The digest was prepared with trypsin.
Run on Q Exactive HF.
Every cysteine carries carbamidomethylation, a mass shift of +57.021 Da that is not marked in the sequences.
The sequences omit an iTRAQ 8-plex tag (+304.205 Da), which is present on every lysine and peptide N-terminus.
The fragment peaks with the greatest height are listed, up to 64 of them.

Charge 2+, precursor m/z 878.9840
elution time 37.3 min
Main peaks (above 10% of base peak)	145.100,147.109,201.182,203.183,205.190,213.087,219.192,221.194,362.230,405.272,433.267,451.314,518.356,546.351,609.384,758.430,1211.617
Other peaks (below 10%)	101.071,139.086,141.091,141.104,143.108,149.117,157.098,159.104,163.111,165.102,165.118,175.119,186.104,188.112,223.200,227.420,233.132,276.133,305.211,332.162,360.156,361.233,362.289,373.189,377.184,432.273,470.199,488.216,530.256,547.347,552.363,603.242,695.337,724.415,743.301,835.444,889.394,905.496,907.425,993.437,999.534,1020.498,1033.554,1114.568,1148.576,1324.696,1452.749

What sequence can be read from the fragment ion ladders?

Precursor m/z 878.9840, charge 2+, neutral mass 1755.953 Da.

From a start of water plus a proton (19.018), the y ions read from the C-terminal end:
y1 451.314: +432.296 = K(+304.21)
y2 552.363: +101.049 = T
y3 609.384: +57.021 = G
y4 724.415: +115.031 = D
y6 999.534: +275.119 = a gap that may be F + Q (this step gives no order)
y7 1114.568: +115.034 = D
y8 1211.617: +97.049 = P
y9 1324.696: +113.079 = L/I
Remainder from the last y ion to MH+: 432.26 = a gap that may be Q, or A + G, after taking off the terminal +304.21 (this step gives no order)

b series, read from the N-terminus, beginning at a proton (1.007):
b1 362.230: +361.223 = G with the terminal +304.21
b2 433.267: +71.037 = A
b3 546.351: +113.084 = L/I
b5 758.430: +212.079 = a gap that may be D + P (this step gives no order)
b6 905.496: +147.066 = F
b7 1033.554: +128.058 = Q
b8 1148.576: +115.022 = D
How far from the last b ion to MH+ minus water? 590.37 = a stretch that the mass alone does not identify

The peptide assignment is GALPDFQDGTK, for which the calculated mass is 1755.962 Da. These steps cannot tell L from I.

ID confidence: near certain, 99%
Assignments:
451.31	y1
552.36	y2
609.38	y3
724.42	y4
999.53	y6
1114.57	y7
1211.62	y8
1324.70	y9
362.23	b1
433.27	b2
546.35	b3
758.43	b5
905.50	b6
1033.55	b7
1148.58	b8
835.44	y5-NH3
405.27	a2
518.36	a3
213.09	int PD
276.13	int FQ
360.16	int PDF
101.07	immonium Q
305.21	cleaved tag